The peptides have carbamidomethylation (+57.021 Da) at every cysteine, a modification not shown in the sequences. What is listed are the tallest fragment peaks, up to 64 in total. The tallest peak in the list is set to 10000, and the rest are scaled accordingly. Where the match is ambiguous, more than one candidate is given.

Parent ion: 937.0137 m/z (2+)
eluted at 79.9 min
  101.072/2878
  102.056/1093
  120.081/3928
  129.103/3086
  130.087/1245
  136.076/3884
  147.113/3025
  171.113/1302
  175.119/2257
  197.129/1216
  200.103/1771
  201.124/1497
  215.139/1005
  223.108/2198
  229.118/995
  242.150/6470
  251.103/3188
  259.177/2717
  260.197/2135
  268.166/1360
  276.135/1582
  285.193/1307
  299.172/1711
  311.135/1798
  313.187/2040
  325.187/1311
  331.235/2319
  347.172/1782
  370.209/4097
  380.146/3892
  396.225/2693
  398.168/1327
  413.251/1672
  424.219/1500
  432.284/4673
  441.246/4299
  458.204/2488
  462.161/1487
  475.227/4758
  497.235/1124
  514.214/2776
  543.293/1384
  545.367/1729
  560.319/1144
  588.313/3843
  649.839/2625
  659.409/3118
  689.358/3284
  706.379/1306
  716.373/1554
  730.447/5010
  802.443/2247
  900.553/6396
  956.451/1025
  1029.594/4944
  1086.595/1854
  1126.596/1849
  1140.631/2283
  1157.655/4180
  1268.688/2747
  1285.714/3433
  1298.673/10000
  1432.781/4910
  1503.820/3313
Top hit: AGLQAFQQEGIANITALK
Probability: 99%
Alternatives: n/a
Mods: none
Chemical formula: C83H137N23O26
Mass error: +1.2 ppm
Cleavages seen: 14 of 17
Protein match: Spectrin alpha chain, non-erythrocytic 1 (SPTAN1, Q13813)
Organism: Homo sapiens
Precursor neutral mass: 1872.013 Da
Residues whose order the peaks leave open: A1-L3, G10-I11
Ions assigned: 147.11 [y1] | 260.20 [y2] | 331.24 [y3] | 432.28 [y4] | 545.37 [y5] | 659.41 [y6] | 730.45 [y7] | 900.55 [y9] | 1029.59 [y10] | 1157.66 [y11] | 1285.71 [y12] | 1432.78 [y13] | 1503.82 [y14] | 242.15 [b3] | 370.21 [b4] | 441.25 [b5] | 588.31 [b6] | 716.37 [b7] | 129.10 [y1-H2O] | 130.09 [y1-NH3] | 1140.63 [y11-NH3] | 1268.69 [y12-NH3] | 424.22 [b5-NH3] | 956.45 [b9-NH3] | 101.07 [a2] | 413.25 [a5] | 560.32 [a6] | 171.11 [GL internal] | 197.13 [IT-H2O internal] | 200.10 [QA internal] | 215.14 [IT internal] | 276.14 [FQ internal] | 299.17 [GLQ internal] | 313.19 [LQA internal] | 347.17 [QAF internal] | 475.23 [QAFQ internal] | 102.06 [E immonium] | 120.08 [F immonium]

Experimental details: Species: Homo sapiens. Conditions of this sample: material: kidney tissue; method: LC-MS/MS, Q Exactive HF. Fragmentation was carried out by HCD.